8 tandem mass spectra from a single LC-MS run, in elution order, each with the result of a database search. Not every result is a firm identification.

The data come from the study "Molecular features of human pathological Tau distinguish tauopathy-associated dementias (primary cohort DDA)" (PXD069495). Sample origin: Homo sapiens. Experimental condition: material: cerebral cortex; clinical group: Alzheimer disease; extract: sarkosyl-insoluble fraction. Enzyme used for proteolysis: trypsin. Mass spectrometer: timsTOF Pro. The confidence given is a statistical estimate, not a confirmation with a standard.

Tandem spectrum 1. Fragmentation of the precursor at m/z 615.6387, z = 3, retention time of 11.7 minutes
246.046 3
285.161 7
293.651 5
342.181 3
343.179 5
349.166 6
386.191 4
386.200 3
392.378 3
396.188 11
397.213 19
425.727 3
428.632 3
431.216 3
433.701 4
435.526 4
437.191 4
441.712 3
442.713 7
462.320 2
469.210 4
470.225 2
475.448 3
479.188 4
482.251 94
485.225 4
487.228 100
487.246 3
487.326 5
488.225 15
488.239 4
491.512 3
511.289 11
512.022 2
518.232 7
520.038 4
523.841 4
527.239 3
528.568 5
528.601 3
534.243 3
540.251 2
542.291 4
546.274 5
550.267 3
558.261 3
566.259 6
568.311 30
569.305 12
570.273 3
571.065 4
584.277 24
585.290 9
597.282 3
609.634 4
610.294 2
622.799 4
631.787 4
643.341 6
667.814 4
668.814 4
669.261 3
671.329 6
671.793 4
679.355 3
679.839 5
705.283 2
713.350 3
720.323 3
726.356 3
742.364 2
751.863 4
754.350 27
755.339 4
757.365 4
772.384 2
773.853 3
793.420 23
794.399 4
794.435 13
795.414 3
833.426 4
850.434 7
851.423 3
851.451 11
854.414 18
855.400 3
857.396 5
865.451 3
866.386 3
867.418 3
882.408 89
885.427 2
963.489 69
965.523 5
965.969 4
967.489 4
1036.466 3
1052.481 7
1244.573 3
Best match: RGESGPP(+15.99)GQP(+15.99)GPQGPP(+15.99)GPK - 65% / none of these - 35%
Labelled peaks: 343.18 b3; 349.17 b7^2; 396.19 int(PP(+15.99)GQ); 397.21 y8^2; 425.73 y9^2; 441.71 b9^2; 469.21 b5-H2O; 482.25 y10^2; 487.23 b5; 511.29 y5; 518.23 b11-NH3^2; 546.27 y11^2; 550.27 int(P(+15.99)GPQGP); 566.26 b6-H2O; 568.31 y6; 584.28 b6; 609.63 p-H2O^3; 622.80 y13-NH3^2; 667.81 b14^2; 671.33 y14-NH3^2; 679.84 y14^2; 726.36 a8; 751.86 y16^2; 754.35 b8; 793.42 y8; 833.43 y9-NH3; 850.43 y9; 854.41 a9; 882.41 b9; 963.49 y10; 1052.48 b11; 1244.57 y13-NH3

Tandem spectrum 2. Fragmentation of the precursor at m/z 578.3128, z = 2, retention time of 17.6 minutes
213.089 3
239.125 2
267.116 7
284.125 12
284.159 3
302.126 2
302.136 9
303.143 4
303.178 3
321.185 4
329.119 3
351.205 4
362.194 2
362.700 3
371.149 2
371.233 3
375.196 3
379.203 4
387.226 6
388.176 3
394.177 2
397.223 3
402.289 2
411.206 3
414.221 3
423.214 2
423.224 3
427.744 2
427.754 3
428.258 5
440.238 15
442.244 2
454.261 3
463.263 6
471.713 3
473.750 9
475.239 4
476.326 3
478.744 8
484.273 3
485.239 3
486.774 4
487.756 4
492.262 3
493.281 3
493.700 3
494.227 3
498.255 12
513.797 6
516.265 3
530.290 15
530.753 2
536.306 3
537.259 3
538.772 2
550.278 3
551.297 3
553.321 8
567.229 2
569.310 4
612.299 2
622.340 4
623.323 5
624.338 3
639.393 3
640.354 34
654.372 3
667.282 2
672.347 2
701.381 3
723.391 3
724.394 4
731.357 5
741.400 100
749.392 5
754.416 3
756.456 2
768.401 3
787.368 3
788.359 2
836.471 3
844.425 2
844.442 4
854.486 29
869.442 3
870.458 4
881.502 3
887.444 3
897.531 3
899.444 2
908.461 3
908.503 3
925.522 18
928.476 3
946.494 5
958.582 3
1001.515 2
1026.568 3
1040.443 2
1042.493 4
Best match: ETALTSLHQR - 99%
Mods: none
Source protein: Neuronal pentraxin-1 (NPTX1, Q15818)
Specificity: one end was not made by the enzyme
Labelled peaks: 213.09 b2-H2O; 284.13 b3-H2O; 302.14 b3; 303.18 y2; 362.19 y6-H2O^2; 387.23 int(TALT); 423.21 y3-NH3; 427.74 y7^2; 440.24 y3; 454.26 y8-H2O^2; 463.26 y8^2; 498.26 b5-H2O; 516.27 b5; 553.32 y4; 569.31 p-H2O^2; 622.34 y5-H2O; 623.32 y5-NH3; 640.35 y5; 723.39 y6-H2O; 741.40 y6; 836.47 y7-H2O; 854.49 y7; 908.50 y8-NH3; 925.52 y8; 1026.57 y9

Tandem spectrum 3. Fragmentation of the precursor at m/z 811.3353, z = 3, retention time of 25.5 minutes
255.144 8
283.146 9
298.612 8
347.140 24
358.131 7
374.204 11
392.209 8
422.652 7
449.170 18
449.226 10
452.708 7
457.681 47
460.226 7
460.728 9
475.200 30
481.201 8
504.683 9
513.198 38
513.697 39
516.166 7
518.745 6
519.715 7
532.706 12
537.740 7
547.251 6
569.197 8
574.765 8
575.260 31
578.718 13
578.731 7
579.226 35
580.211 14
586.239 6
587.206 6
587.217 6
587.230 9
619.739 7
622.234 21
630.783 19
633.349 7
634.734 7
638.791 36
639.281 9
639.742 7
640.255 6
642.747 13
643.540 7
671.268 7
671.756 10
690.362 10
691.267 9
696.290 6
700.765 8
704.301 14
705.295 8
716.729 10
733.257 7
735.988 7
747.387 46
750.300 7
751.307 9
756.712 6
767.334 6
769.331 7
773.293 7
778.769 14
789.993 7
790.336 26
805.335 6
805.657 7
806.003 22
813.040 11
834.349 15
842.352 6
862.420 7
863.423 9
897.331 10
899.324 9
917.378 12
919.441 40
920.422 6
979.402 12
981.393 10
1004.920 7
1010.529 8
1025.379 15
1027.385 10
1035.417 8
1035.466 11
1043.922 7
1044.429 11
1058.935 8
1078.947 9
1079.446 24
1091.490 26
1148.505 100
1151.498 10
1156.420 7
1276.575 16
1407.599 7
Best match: M(+15.99)QAQMQM(+31.99)QMQGGDGDGGALGHHV - 65% / M(+15.99)QAQM(+31.99)QMQMQGGDGDGGALGHHV - 25%
Source protein: Septin-2 (SEPTIN2, Q15019)
Labelled peaks for the leading candidate: 255.14 y2; 347.14 b3; 374.20 y8^2; 392.21 y3; 449.23 y4; 460.23 y10^2; 475.20 b4; 574.77 y13^2; 633.35 y6; 638.79 y14^2; 690.36 y7; 704.30 y15^2; 747.39 y8; 805.34 p-H2O^3; 805.66 p-NH3^3; 862.42 y9; 897.33 b7; 919.44 y10; 979.40 y19^2; 1025.38 b8; 1078.95 y21^2; 1091.49 y12; 1148.51 y13; 1156.42 b9; 1276.58 y14; 1407.60 y15

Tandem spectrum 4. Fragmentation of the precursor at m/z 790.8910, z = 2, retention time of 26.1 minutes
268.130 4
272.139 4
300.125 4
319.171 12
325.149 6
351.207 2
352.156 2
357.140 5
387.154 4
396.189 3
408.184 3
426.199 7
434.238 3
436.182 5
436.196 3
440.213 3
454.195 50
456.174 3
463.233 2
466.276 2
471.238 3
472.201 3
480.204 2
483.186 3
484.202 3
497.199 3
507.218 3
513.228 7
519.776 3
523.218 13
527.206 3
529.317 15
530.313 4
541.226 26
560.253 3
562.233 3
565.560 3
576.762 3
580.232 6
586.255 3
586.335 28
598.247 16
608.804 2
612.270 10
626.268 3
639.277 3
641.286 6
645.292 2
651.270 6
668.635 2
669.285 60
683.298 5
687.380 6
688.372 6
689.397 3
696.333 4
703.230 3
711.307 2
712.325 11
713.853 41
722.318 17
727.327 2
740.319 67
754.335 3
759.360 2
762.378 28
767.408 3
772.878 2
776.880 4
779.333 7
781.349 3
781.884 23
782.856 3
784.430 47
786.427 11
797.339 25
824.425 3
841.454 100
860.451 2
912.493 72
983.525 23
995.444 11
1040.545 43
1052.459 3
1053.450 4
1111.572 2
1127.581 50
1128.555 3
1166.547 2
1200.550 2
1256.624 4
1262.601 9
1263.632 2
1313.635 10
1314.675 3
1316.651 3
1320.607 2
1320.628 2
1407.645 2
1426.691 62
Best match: unknown

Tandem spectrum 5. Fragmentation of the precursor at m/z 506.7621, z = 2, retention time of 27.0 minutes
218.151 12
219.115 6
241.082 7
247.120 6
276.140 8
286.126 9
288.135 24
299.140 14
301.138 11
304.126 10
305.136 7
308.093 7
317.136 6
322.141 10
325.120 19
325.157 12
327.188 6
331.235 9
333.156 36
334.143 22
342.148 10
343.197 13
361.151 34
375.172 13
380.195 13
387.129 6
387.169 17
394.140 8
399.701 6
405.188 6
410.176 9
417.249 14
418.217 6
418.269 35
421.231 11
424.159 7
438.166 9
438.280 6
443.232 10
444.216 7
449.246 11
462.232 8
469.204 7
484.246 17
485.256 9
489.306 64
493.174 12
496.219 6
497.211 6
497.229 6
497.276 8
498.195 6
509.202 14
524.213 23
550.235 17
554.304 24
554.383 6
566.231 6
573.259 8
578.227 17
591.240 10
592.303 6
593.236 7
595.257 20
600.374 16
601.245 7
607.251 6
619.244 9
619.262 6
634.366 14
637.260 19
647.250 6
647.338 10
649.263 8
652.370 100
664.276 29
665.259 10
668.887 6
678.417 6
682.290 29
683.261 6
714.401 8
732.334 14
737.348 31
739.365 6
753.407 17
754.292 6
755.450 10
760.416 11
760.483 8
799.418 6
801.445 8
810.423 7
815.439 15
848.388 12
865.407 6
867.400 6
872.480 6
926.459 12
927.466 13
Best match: NT(-18.01)YYASIAK - 90%
Mods: dehydration on T2
Source protein: Medium-chain specific acyl-CoA dehydrogenase, mitochondrial (ACADM, P11310)
Labelled peaks: 218.15 y2; 322.14 int(YAS); 331.24 y3; 333.16 a3; 343.20 int(ASIA); 361.15 b3; 399.70 y7-NH3^2; 410.18 int(T(-18.01)YY); 418.27 y4; 489.31 y5; 496.22 a4; 524.21 b4; 578.23 b5-NH3; 595.26 b5; 634.37 y6-H2O; 652.37 y6; 664.28 b6-H2O; 665.26 b6-NH3; 682.29 b6; 815.44 y7; 848.39 b8-H2O

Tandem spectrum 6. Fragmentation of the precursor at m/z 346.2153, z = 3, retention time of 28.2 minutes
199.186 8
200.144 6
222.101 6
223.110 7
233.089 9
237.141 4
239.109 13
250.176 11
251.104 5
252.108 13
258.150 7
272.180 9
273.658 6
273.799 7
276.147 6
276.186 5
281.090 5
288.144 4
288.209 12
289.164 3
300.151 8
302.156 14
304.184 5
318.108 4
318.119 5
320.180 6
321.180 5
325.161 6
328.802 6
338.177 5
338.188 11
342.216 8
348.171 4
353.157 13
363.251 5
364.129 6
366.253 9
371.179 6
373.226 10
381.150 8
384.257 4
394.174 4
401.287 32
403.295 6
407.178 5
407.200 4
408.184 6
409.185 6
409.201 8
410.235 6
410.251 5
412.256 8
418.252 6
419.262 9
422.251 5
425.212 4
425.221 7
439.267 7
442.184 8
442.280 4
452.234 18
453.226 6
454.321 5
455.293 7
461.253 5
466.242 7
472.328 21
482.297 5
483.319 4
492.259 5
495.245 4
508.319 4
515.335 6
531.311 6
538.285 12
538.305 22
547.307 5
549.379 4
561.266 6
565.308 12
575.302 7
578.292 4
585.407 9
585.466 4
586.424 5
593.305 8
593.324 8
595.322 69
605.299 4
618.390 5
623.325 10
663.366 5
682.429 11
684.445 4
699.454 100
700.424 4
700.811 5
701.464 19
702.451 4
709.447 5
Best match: VTHNIALLR - 90%
Mods: none
Source protein: Propionyl-CoA carboxylase alpha chain, mitochondrial (PCCA, P05165)
Specificity: one end was not made by the enzyme
Labelled peaks: 338.18 b3; 353.16 int(THN); 384.26 y3-NH3; 401.29 y3; 410.25 y7-NH3^2; 412.26 int(NIAL); 452.23 b4; 455.29 y4-NH3; 466.24 int(THNI); 472.33 y4; 547.31 b5-H2O; 565.31 b5; 585.41 y5; 682.43 y6-NH3; 699.45 y6

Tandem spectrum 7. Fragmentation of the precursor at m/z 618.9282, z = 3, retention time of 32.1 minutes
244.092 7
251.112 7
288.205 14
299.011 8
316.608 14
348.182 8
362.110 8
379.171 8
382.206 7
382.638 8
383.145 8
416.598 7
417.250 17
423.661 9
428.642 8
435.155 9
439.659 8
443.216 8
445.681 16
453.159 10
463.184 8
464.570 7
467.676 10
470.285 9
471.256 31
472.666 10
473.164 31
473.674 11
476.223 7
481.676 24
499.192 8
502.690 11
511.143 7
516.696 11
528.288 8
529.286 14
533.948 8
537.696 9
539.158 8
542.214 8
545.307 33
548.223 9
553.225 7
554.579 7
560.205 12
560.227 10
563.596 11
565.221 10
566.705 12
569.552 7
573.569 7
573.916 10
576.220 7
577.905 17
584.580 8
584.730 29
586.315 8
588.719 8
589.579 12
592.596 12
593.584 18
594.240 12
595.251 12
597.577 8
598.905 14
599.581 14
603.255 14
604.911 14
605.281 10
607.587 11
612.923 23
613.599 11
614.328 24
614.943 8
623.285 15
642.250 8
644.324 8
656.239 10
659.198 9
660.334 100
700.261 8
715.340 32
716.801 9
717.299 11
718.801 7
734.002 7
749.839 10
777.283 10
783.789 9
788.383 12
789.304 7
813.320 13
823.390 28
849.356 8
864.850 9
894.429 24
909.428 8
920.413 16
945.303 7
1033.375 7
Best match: QASHAQLGDAYDQEIR + an iron(III) ion in place of three protons (+52.911 Da) (site open) - 90%
Source protein: Neurofilament medium polypeptide (NEFM, P07197)
Labelled peaks: 288.21 y2; 417.25 y3; 472.67 b9-NH3^2; 516.70 b10^2; 528.29 y4-NH3; 545.31 y4; 560.21 y9^2; 605.28 b6-H2O; 612.92 p-H2O^3; 623.29 b6; 660.33 y5; 823.39 y6; 894.43 y7

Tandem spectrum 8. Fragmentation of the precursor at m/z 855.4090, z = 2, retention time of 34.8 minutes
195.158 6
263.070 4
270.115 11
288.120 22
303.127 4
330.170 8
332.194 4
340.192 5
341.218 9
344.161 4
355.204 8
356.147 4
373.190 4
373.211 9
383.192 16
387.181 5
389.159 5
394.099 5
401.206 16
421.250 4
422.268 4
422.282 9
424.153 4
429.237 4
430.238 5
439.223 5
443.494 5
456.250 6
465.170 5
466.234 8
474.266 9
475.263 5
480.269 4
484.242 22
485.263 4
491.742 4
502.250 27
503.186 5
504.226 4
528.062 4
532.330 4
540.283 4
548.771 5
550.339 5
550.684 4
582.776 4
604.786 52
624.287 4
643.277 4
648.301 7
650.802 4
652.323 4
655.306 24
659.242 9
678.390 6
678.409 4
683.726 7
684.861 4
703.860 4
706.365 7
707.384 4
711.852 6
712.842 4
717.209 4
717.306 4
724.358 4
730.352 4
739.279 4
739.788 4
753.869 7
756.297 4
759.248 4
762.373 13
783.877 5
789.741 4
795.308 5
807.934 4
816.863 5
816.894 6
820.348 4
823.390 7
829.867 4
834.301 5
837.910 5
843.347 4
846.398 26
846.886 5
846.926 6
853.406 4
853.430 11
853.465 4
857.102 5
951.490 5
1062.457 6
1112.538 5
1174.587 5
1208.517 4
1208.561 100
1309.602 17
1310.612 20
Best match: ADTLTPEEC(+71.04)Q(+0.98)QFKK - 95%
Mods: propionamide on C9 and deamidation on Q10
Source protein: Septin-7 (SEPTIN7, Q16181)
Labelled peaks: 288.12 b3; 330.17 int(DTL); 356.15 int(PEE); 373.21 a4; 383.19 b4-H2O; 401.21 b4; 422.28 y3; 484.24 b5-H2O; 491.74 y7^2; 502.25 b5; 532.33 y4-H2O; 550.34 y4; 604.79 y9^2; 655.31 y10^2; 711.85 y11^2; 753.87 y12-NH3^2; 762.37 y12^2; 846.40 p-H2O^2; 846.89 p-NH3^2; 853.43 y6; 1208.56 y9; 1309.60 y10; 1310.61 y10 iso1